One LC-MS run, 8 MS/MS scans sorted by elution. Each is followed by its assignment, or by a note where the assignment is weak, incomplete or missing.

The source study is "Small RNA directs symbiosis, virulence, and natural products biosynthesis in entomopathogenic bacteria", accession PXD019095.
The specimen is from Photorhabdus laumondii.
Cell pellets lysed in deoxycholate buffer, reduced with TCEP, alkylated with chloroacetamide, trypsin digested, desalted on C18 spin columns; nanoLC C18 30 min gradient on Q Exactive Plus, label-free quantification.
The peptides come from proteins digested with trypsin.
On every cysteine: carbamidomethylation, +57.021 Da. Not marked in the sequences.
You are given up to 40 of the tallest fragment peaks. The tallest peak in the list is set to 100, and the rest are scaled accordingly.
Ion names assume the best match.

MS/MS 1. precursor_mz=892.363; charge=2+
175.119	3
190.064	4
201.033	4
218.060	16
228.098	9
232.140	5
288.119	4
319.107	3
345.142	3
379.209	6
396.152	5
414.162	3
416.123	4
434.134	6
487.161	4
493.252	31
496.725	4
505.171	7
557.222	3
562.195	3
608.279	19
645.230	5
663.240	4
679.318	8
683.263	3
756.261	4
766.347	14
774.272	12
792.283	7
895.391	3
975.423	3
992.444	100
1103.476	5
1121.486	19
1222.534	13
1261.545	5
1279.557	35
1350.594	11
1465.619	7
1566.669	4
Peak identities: no assignments
ID: no peptide assigned
Seems to contain ions of: GCTDAGTEPESANNFGR (2+), giving y1 = 175.119; b2 = 218.060; y2 = 232.140; b3 = 319.107; y3 = 379.209; b4 = 434.134; y4 = 493.252; b5 = 505.171; b6 = 562.195; b7 = 663.240; b8 = 792.283

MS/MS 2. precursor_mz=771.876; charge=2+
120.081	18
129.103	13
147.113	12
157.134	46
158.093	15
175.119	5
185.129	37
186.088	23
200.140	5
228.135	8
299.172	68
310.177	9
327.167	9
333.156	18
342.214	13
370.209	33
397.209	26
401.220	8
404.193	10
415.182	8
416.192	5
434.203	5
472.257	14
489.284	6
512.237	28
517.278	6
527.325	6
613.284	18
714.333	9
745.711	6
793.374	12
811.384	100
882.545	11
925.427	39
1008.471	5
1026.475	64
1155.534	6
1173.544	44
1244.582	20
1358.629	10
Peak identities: y8 = 811.384; a2 = 157.134; b2 = 185.129; y1-NH3 = 158.093; y8-H2O = 793.374; y13 = 1358.629; y1 = 175.119
ID: ALTSMDLGHGDGRGR
ID confidence: 0.75
Other candidates: n/a

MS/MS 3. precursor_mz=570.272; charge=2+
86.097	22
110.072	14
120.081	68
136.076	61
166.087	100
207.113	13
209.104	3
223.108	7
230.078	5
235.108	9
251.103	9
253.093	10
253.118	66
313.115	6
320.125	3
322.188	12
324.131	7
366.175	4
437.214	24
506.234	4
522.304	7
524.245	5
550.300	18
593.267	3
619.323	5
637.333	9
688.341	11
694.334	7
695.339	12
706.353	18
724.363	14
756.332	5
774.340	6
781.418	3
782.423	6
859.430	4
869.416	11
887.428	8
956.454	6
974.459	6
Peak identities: no assignments
ID: not identified

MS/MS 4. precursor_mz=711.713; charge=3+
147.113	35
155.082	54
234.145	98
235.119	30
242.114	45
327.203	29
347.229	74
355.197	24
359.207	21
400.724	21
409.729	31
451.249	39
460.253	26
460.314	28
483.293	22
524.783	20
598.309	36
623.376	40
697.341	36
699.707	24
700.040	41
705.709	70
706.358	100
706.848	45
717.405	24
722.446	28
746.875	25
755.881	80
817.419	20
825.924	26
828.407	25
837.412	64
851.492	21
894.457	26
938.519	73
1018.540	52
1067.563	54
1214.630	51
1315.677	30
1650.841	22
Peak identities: no assignments
ID: not identified

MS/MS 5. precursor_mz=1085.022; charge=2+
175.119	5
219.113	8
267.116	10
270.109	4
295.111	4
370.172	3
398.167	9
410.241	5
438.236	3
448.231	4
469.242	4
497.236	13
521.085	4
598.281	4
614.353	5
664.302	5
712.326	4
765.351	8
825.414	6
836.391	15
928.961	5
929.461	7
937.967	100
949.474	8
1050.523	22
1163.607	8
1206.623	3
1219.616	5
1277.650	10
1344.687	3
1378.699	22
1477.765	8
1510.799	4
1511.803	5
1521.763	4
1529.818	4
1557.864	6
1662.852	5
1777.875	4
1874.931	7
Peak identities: no assignments
ID: unassigned

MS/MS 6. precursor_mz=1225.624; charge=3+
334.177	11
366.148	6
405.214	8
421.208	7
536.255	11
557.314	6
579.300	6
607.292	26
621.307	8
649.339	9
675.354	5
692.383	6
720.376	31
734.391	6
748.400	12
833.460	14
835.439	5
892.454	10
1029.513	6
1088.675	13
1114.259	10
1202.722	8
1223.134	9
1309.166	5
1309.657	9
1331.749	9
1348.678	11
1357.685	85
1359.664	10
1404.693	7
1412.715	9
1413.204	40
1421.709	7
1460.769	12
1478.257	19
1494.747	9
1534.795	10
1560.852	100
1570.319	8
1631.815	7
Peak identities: no assignments
ID: no confident match

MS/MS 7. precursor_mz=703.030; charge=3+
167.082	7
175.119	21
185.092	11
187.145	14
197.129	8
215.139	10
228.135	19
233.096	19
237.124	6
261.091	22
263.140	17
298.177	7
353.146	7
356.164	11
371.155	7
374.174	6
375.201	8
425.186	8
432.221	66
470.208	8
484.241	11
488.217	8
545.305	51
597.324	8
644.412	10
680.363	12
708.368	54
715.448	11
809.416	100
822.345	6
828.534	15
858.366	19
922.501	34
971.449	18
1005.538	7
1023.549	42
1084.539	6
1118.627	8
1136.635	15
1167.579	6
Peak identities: no assignments
ID: not identified

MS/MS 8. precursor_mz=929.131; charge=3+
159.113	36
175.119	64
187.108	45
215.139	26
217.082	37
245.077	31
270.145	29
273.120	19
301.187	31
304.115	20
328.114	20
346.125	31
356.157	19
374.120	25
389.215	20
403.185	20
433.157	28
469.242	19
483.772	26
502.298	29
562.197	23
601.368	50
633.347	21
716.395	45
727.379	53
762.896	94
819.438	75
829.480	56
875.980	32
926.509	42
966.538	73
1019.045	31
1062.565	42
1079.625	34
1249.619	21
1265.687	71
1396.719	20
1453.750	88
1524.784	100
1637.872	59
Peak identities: no assignments
ID: no peptide assigned
Seems to contain ions of: VSTDEESGQTIIAGMGELHLDVLVDR (3+), giving y1 = 175.119; b2 = 187.108; y3 = 389.215; b4 = 403.185; y4 = 502.298; y5 = 601.368; y6 = 716.395; y7 = 829.480; y8 = 966.538; y9 = 1079.625; y11 = 1265.687; y12 = 1396.719; y13 = 1453.750; y14 = 1524.784; y15 = 1637.872